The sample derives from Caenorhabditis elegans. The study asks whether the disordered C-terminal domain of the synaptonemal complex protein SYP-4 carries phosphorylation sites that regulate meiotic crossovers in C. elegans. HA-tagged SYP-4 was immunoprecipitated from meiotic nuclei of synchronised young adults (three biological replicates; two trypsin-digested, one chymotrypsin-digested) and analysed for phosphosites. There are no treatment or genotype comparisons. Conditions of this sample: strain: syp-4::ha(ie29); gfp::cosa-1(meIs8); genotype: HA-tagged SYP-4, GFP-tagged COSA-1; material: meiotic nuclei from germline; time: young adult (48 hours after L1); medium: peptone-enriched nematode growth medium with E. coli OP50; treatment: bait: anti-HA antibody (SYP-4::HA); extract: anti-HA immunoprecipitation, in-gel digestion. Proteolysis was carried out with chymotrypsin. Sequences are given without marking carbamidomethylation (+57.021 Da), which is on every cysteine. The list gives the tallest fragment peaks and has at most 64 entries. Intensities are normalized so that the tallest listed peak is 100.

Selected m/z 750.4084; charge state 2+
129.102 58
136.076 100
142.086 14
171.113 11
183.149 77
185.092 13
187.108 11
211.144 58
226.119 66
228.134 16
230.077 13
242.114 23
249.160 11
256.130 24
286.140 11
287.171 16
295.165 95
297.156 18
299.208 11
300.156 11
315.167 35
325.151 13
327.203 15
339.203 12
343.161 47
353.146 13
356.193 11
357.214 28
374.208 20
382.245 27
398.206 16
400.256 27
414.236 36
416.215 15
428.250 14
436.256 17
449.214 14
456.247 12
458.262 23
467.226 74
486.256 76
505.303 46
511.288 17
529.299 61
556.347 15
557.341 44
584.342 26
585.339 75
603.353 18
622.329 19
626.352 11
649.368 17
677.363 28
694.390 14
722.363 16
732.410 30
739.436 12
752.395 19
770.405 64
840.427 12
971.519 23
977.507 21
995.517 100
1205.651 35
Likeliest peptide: ASKIEPGSPQPIYL - 99%
Elemental formula: C69H110N16O21 | Monoisotopic mass: 1498.8031 Da | Precursor mass error: -0.6 ppm | Cleavages seen: 7 of 13 | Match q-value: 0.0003 | Precursor neutral mass: 1498.802 Da | Residues the ladder does not order: A1-K3, G7-S8, P9-Q10, P11-I12, Y13-L14
Fragment matches:
129.102 58 n/a
136.076 100 imm Y
142.086 14 n/a
171.113 11 n/a
183.149 77 n/a
185.092 13 n/a
187.108 11 n/a
211.144 58 n/a
226.119 66 n/a
228.134 16 n/a
230.077 13 n/a
242.114 23 int PGS
249.160 11 n/a
256.130 24 n/a
286.140 11 n/a
287.171 16 b3+
295.165 95 y2+
297.156 18 n/a
299.208 11 n/a
300.156 11 n/a
315.167 35 n/a
325.151 13 n/a
327.203 15 n/a
339.203 12 int QPI
343.161 47 n/a
353.146 13 n/a
356.193 11 n/a
357.214 28 n/a
374.208 20 int PIY
382.245 27 b4-H2O+
398.206 16 n/a
400.256 27 b4+
414.236 36 n/a
416.215 15 n/a
428.250 14 n/a
436.256 17 int PQPI
449.214 14 n/a
456.247 12 n/a
458.262 23 int SKIE
467.226 74 int PGSPQ
486.256 76 n/a
505.303 46 y4+
511.288 17 b5-H2O+
529.299 61 b5+
556.347 15 n/a
557.341 44 n/a
584.342 26 n/a
585.339 75 n/a
603.353 18 n/a
622.329 19 n/a
626.352 11 b6+
649.368 17 n/a
677.363 28 n/a
694.390 14 n/a
722.363 16 n/a
732.410 30 n/a
739.436 12 n/a
752.395 19 b8-H2O+
770.405 64 b8+
840.427 12 n/a
971.519 23 y9+
977.507 21 b10-H2O+
995.517 100 b10+
1205.651 35 b12+